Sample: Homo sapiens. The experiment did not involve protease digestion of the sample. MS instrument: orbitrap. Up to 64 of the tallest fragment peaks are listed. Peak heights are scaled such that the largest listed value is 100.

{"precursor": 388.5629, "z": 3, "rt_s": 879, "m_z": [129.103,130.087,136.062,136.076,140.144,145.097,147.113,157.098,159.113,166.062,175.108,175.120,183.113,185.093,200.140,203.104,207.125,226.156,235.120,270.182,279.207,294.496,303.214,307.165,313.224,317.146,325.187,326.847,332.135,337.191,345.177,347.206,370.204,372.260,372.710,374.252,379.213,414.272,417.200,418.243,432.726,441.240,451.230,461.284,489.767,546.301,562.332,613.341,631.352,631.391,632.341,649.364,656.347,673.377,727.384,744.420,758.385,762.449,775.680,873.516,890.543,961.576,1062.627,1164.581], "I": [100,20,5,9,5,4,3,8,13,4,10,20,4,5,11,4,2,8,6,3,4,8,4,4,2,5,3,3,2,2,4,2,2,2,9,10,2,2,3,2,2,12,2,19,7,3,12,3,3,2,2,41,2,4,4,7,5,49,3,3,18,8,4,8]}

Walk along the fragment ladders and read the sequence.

In neutral form, the 3+ precursor at m/z 388.5629 has a mass of 1162.667 Da.

y ladder (C-terminus first), start = water + proton (19.018):
y1 175.120: +156.102 = R
y2 303.214: +128.094 = K
y3 374.252: +71.038 = A
y4 461.284: +87.032 = S
y5 562.332: +101.048 = T
y6 649.364: +87.032 = S
y7 762.449: +113.085 = L/I
y8 890.543: +128.094 = K
y9 961.576: +71.033 = A
y10 1062.627: +101.051 = T
Between the last y ion and the whole peptide (MH+): 101.05 = T

Record: peptide TTAKLSTSAKR, matched; mass 1162.667 Da, calculated. Telling L from I takes more than these masses.

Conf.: very high
Annotation: 175.120 is y1 +R, 303.214 is y2 +K, 374.252 is y3 +A, 461.284 is y4 +S, 562.332 is y5 +T, 649.364 is y6 +S, 325.187 is y6^2+, 762.449 is y7 +L, 890.543 is y8 +K, 961.576 is y9 +A, 1062.627 is y10 +T, 203.104 is b2 +TT, 631.352 is y6-H2O, 632.341 is y6-NH3, 873.516 is y8-NH3, 185.093 is b2-H2O, 175.108 is a2, 313.224 is internal-AKL, 414.272 is internal-TAKL